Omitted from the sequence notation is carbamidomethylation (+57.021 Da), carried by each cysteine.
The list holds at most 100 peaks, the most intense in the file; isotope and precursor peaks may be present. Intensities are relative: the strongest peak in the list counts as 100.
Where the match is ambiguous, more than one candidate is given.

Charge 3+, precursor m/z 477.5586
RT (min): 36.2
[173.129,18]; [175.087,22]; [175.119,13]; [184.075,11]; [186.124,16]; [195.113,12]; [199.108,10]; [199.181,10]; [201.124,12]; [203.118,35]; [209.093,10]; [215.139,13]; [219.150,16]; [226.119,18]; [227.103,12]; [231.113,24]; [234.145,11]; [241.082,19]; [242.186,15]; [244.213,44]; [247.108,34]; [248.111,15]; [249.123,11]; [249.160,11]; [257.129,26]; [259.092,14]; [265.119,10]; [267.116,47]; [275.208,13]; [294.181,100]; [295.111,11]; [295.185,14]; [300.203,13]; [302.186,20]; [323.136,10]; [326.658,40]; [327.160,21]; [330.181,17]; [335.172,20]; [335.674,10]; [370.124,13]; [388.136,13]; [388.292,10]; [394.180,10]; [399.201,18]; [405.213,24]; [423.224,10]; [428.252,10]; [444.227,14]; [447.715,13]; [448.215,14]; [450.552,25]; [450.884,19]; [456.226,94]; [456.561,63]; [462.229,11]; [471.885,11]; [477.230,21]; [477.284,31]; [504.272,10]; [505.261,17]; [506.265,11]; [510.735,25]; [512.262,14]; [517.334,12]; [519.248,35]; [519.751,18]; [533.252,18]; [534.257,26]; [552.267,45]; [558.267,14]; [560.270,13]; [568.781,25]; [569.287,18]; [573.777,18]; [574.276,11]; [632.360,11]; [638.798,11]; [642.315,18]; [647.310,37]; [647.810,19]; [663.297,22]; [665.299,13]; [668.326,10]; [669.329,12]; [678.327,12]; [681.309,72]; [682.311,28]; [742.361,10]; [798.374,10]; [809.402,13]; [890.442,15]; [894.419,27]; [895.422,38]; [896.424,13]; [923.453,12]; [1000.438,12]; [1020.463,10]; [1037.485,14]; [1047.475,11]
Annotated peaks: 294.181 y2, 456.226 p-CH4SO+++, 681.309 y5, 456.561 p-CH4SO+++ isotope, 267.116 a2, 552.267 y4, 519.248 y8++, 682.311 y5 isotope, 534.257 y4-H2O, 510.735 y8-NH3++, 568.781 y9++, 231.113 b2-CH4SO, 405.213 y3-H2O, 663.297 y5-H2O, 642.315 y10++, 519.751 y8++ isotope, 569.287 y9++ isotope, 330.181 b3-CH4SO, 444.227 b4-CH4SO, 295.185 y2 isotope, 1037.485 y8, 558.267 b5-CH4SO, 388.136 EEE internal, 809.402 y6, 370.124 EEE-H2O internal, 560.270 y9-NH3++, 923.453 y7, 462.229 y7++, 471.885 p-NH3+++, 295.111 b2, 1020.463 y8-NH3, 423.224 y3, 394.180 b3
Best candidate: M(+15.99)FVNNKEEEFK
Confidence in the match: very strong
Formula: C63H95N15O21S; Calculated monoisotopic mass: 1429.6548 Da; Precursor error: -0.6 ppm; Matched intensity: 44%; Taxon: Entamoeba histolytica; Neutral mass: 1429.654 Da; Order taken from the database: F10-K11

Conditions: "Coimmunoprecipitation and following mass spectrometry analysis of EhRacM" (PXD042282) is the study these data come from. Organism: Entamoeba histolytica HM-1:IMSS. Conditions of this sample: strain: HM-1:IMSS; material: trophozoites; genotype: HA-EhRacM overexpression; treatment: DSP crosslinking; medium: BIS medium; extract: anti-HA co-immunoprecipitation eluate. The peptides result from digestion with trypsin. MS instrument: Orbitrap Fusion Lumos.